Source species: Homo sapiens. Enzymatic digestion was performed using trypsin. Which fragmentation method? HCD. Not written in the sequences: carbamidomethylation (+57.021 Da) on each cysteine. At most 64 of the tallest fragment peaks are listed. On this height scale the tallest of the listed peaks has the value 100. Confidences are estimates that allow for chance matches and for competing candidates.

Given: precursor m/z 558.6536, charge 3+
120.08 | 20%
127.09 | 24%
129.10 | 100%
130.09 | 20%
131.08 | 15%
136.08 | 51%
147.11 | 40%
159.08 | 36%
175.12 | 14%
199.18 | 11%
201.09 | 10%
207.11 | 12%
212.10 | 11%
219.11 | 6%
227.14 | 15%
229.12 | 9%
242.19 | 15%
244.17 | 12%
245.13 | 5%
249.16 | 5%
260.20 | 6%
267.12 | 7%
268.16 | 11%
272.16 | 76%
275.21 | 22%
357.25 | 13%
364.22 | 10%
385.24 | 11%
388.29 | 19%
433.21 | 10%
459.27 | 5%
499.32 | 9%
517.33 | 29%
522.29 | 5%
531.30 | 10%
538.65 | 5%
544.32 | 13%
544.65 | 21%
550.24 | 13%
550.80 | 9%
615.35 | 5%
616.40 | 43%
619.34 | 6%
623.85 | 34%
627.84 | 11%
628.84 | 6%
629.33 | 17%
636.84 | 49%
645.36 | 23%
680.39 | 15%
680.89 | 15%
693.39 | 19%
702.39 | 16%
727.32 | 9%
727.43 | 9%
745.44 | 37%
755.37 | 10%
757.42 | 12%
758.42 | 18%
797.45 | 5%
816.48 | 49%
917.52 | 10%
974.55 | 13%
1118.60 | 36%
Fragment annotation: 147.11 y1, 275.21 y2, 388.29 y3, 517.33 y4, 616.40 y5, 745.44 y6, 816.48 y7, 917.52 y8, 459.27 y8++, 974.55 y9, 531.30 y10++, 1118.60 y11, 623.85 y12++, 680.39 y13++, 757.42 b8, 129.10 y1-H2O, 130.09 y1-NH3, 499.32 y4-H2O, 727.43 y6-H2O, 364.22 y6-H2O++, 522.29 y10-H2O++, 550.80 y11-H2O++, 615.35 y12-NH3++, 680.89 y13++ isotope
Hits:
#1 (+43.01)-TGLIKGSGTAEVELKK: 0.98
Molecular formula: C72H128N20O25 | Calculated monoisotopic mass: 1672.9360 Da | Precursor mass error: +1.8 ppm | Explained intensity: 46% | Cleavages seen: 13 of 15 | Protein match: Pyruvate kinase PKM (PKM, P14618) | Residues: 121-136 | Organism: Homo sapiens | Measured neutral mass: 1672.939 Da